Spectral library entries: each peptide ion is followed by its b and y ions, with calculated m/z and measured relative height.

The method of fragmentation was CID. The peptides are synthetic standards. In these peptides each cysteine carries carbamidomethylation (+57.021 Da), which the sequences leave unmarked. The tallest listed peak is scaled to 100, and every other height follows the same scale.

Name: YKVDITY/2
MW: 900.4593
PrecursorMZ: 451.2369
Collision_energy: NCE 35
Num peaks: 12
182.081 54 y1
283.129 30 y2
292.166 18 b2
360.700 9 b6^2+
391.234 4 b3
396.213 4 y3
506.261 6 b4
511.240 2 y4
610.308 17 y5
619.345 30 b5
720.393 100 b6
738.403 3 y6

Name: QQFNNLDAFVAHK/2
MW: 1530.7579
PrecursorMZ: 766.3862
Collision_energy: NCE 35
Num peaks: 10
355.209 67 y3
601.346 67 y5
638.328 67 y11^2+
672.383 100 y6
693.333 33 b12^2+
702.357 100 y12^2+
745.363 100 b6
787.410 67 y7
860.390 67 b7
1275.648 33 y11

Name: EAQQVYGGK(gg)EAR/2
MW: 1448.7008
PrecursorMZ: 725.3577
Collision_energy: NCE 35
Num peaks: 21
246.156 4 y2
329.146 3 b3
375.199 6 y3
447.725 1 y7^2+
457.204 4 b4
538.262 24 b9^2+
556.273 14 b5
561.289 2 y9^2+
617.337 7 y4
625.318 6 y10^2+
660.836 3 y11^2+
674.358 14 y5
731.379 40 y6
776.357 2 b7
833.379 1 b8
894.443 100 y7
993.511 22 y8
1075.517 3 b9
1121.570 10 y9
1204.559 3 b10
1275.596 2 b11

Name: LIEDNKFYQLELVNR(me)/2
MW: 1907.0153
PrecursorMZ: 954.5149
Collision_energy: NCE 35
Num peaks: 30
303.178 3 y2
402.246 5 y3
471.245 3 b4
515.330 15 y4
576.290 1 b9^2+
585.288 5 b5
644.373 20 y5
662.375 4 y10^2+
697.354 1 b11^2+
713.383 8 b6
719.396 31 y11^2+
757.457 27 y6
776.910 15 y12^2+
841.431 29 y13^2+
860.451 24 b7
885.515 34 y7
897.973 7 y14^2+
1023.515 10 b8
1048.579 90 y8
1151.573 7 b9
1195.647 100 y9
1264.657 8 b10
1323.742 16 y10
1393.700 9 b11
1437.785 9 y11
1506.784 4 b12
1552.812 4 y12
1605.852 6 b13
1681.854 4 y13
1719.895 3 b14

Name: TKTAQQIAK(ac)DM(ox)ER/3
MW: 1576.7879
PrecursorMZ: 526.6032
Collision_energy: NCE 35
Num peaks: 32
175.119 6 y1
201.621 2 b4^2+
230.150 19 b2
265.650 3 b5^2+
283.616 4 y4^2+
304.162 14 y2
329.680 13 b6^2+
331.198 5 b3
368.668 38 y5^2+
386.222 28 b7^2+
402.235 6 b4
404.187 38 y6^2+
421.740 30 b8^2+
451.197 20 y3
460.729 23 y7^2+
506.793 100 b9^2+
530.293 2 b5
564.306 21 b10^2+
566.224 74 y4
588.788 7 y9^2+
624.306 6 y10^2+
637.824 15 b11^2+
658.352 33 b6
674.830 28 y11^2+
702.345 19 b12^2+
736.329 79 y5
738.877 10 y12^2+
771.436 18 b7
807.367 55 y6
842.473 12 b8
920.451 6 y7
1012.579 3 b9

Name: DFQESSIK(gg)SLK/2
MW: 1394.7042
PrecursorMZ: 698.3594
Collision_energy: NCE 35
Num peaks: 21
260.197 5 y2
263.103 10 b2
347.229 41 y3
391.161 15 b3
438.761 2 y7^2+
503.282 4 y8^2+
520.204 25 b4
567.312 24 y9^2+
589.367 60 y4
607.236 11 b5
625.307 2 b10^2+
640.846 65 y10^2+
702.451 8 y5
789.483 68 y6
807.352 9 b7
876.515 100 y7
1005.557 81 y8
1049.490 15 b8
1133.616 14 y9
1136.522 3 b9
1249.606 9 b10